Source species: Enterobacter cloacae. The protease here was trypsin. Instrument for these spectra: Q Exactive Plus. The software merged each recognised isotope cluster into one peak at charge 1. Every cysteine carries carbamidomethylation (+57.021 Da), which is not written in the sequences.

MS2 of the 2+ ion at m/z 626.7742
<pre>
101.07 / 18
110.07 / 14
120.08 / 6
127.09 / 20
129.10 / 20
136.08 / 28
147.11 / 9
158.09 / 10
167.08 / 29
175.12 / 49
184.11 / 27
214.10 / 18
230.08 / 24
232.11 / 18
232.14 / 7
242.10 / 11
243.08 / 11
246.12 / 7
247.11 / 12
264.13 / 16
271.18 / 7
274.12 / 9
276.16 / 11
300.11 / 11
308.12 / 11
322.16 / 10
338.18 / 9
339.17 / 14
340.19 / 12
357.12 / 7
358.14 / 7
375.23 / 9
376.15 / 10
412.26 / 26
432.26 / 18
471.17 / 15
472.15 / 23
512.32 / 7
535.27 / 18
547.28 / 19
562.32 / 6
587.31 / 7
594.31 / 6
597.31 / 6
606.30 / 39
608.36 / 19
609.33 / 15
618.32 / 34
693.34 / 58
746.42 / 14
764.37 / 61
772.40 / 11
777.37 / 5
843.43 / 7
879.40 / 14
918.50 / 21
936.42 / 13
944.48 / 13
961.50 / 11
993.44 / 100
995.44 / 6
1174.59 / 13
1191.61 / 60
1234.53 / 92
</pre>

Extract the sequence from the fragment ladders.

A precursor at m/z 626.7742 with charge 2+ means a neutral mass of 1251.534 Da.

The y ladder begins at 19.018 (water plus a proton) and is read from the C-terminus:
y1 175.12: +156.10 = R
y3 375.23: +200.11 = perhaps L/I + S, or T + V (order unknown)
y4 535.27: +160.04 = C(+57.02)
y5 606.30: +71.03 = A
y6 693.34: +87.04 = S
y7 764.37: +71.03 = A
y8 879.40: +115.03 = D
y9 936.42: +57.02 = G
y10 993.44: +57.02 = G
Whole peptide (MH+) minus the last y ion: 259.10 = perhaps C(+57.02) + V, or M + Q (order unknown)

These steps get as far as [259.10 Da]GGDASAC[200.11 Da]R, leaving the gaps open.

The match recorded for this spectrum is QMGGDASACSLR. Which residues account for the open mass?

- QM: calculated 259.099, observed 259.10
- SL: calculated 200.116, observed 200.11
The peptide's calculated mass is 1251.534 Da.

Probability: 99%
Explained peaks:
175.12 y1
375.23 y3
535.27 y4
606.30 y5
693.34 y6
764.37 y7
879.40 y8
936.42 y9
993.44 y10
158.09 y1-NH3
271.18 y2-NH3
242.10 b2-H2O
243.08 b2-NH3
357.12 b4-NH3
471.17 b5-H2O
472.15 b5-NH3
101.07 a1
232.11 a2
230.08 internal GGD